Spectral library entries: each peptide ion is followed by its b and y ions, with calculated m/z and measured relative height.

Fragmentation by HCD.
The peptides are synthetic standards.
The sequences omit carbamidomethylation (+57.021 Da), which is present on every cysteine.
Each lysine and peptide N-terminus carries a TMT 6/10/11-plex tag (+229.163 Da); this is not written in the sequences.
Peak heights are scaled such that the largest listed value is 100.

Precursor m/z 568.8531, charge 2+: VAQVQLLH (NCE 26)
156.077 100 y1+
269.161 23 y2+
329.239 4 b1+
382.245 5 y3+
400.276 2 b2+
510.303 2 y4+
528.334 13 b3+
627.403 12 b4+
755.461 23 b5+
868.545 21 b6+
981.629 16 b7+

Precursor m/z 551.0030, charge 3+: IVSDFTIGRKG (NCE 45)
343.254 50 b1+
430.779 6 y6++
433.297 21 y2+
442.323 20 b2+
504.314 51 y7++
529.355 7 b3+
605.343 5 y9++
644.382 100 b4+
646.420 7 y4+
654.877 14 y10++
791.450 22 b5+
860.552 5 y6+
892.498 13 b6+
1007.620 11 y7+
1209.679 7 y9+
1308.747 6 y10+

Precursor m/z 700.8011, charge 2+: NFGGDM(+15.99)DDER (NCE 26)
175.119 12 y1+
304.162 100 y2+
344.213 7 b1+
419.188 18 y3+
491.282 7 b2+
534.215 1 y4+
548.303 2 b3+
605.324 1 b4+
681.251 21 y5+
720.351 30 b5+
853.299 1 y7+
867.387 2 b6+
910.321 5 y8+
982.414 13 b7+
1057.389 3 y9+
1097.441 61 b8+
1226.483 7 b9+

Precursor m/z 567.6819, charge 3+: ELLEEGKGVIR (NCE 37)
175.119 100 y1+
288.203 8 y2+
359.213 48 b1+
387.271 3 y3+
401.279 2 y5++
429.790 69 y6++
444.293 18 y4+
472.297 56 b2+
494.311 51 y7++
558.832 14 y8++
585.381 47 b3+
615.374 37 y9++
629.376 25 b7++
657.887 90 b8++
671.916 55 y10++
707.421 80 b9++
714.424 48 b4+
763.963 54 b10++
843.466 21 b5+
858.572 7 y6+
900.488 4 b6+
987.615 5 y7+
1116.657 8 y8+
1229.741 7 y9+
1314.767 3 b8+
1342.826 2 y10+

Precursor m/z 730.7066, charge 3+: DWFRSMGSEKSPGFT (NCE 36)
120.066 12 y1+
267.134 27 y2+
345.197 100 b1+
417.727 33 b4++
421.208 61 y4+
461.243 12 b5++
508.240 18 y5+
526.763 10 b6++
531.276 39 b2+
555.274 8 b7++
663.311 29 b9++
678.345 27 b3+
830.422 12 y13++
841.940 12 b10++
865.498 20 y6+
885.456 22 b11++
923.461 73 y14++
962.493 22 b13++
1138.594 14 y9+
1325.615 18 b9+
1356.667 10 y11+

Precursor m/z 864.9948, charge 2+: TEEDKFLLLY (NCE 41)
182.081 3 y1+
295.165 4 y2+
331.218 14 b1+
460.260 19 b2+
531.298 39 b5++
589.303 16 b3+
604.832 100 b6++
661.374 82 b7++
704.330 74 b4+
717.916 30 b8++
774.458 5 b9++
1061.588 4 b5+
1208.656 5 b6+
1321.740 2 b7+

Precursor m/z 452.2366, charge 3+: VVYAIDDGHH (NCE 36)
156.077 48 y1+
233.096 2 y4++
290.609 2 y5++
293.136 5 y2+
329.239 49 b1+
347.151 1 y6++
350.157 13 y3+
428.307 100 b2+
465.184 13 y4+
580.211 30 y5+
591.370 80 b3+
662.407 48 b4+
693.295 6 y6+
764.332 2 y7+

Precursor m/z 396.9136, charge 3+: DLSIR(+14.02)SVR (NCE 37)
175.119 58 y1+
266.172 1 y4++
274.187 11 y2+
322.714 6 y5++
345.197 67 b1+
361.219 59 y3+
366.230 12 y6++
414.761 18 b5++
422.772 100 y7++
458.281 98 b2+
507.811 12 b7++
545.313 82 b3+
658.397 14 b4+
731.452 2 y6+
828.514 3 b5+